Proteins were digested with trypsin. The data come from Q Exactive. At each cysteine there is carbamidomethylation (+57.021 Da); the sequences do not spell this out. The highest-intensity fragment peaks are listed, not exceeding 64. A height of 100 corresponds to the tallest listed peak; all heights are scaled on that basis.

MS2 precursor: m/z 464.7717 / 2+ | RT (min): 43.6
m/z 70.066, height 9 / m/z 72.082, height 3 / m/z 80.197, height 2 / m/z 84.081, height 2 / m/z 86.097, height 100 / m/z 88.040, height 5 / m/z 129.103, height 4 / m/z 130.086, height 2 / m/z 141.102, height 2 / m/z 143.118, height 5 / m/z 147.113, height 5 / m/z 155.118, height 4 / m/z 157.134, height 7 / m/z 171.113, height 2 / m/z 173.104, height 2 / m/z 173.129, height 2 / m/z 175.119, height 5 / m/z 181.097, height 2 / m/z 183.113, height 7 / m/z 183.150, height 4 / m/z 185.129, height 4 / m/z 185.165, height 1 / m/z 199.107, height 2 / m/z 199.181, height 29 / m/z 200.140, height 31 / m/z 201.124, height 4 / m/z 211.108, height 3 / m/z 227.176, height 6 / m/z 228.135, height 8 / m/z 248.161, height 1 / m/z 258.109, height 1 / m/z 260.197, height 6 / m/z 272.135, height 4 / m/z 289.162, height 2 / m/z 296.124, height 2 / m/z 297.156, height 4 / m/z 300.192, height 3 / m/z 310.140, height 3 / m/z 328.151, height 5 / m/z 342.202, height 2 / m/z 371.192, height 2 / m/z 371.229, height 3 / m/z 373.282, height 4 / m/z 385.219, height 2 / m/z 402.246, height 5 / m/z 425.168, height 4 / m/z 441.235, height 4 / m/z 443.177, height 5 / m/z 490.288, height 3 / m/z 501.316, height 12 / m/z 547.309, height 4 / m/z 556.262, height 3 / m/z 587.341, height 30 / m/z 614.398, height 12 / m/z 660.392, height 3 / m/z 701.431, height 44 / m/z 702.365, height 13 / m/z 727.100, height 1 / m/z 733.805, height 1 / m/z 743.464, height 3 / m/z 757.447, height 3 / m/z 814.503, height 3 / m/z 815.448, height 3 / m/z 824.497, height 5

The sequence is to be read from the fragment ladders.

Precursor m/z = 464.7717, charge = 2+, neutral mass = 927.529 Da.

We read the y series from the C-terminus, starting from water plus a proton (19.018):
y1 147.113: +128.095 = K
y2 260.197: +113.084 = L/I
y4 490.288: +230.091 = a gap consistent with E + T, or M + V
y5 587.341: +97.053 = P
y6 702.365: +115.024 = D
y7 815.448: +113.083 = L/I
Difference between MH+ and the last y ion: 113.09 = L/I

b ions read from the N-terminal end; the starting point is a proton (1.007):
b2 227.176: +226.169 = a gap consistent with L/I + L/I
b3 342.202: +115.026 = D

The steps fix LLDP[230.091]LK, where a mass stands for residues that they leave open. Each L may be isoleucine.

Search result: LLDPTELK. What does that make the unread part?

Gap 230.091 -> TE (230.090)
The peptide's calculated mass is 927.528 Da.

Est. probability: 0.99
Marked peaks:
- 70.066: immonium P
- 84.081: immonium K-NH3
- 86.097: immonium L/I
- 88.040: immonium D
- 129.103: y1-H2O
- 130.086: y1-NH3
- 147.113: y1
- 171.113: int. PT-CO
- 181.097: int. PT-H2O
- 199.107: int. PT
- 199.181: a2
- 227.176: b2
- 260.197: y2
- 310.140: int. PTE-H2O
- 328.151: int. PTE
- 342.202: b3
- 371.229: y3-H2O
- 441.235: int. PTEL
- 443.177: int. DPTE
- 490.288: y4
- 587.341: y5
- 702.365: y6
- 815.448: y7
Looks chimeric with: NLSLVINR (2+, m/z 464.78): y1 175.119, b2 228.135, y2 289.162, y3 402.246, y4 501.316, y5 614.398, y6 701.431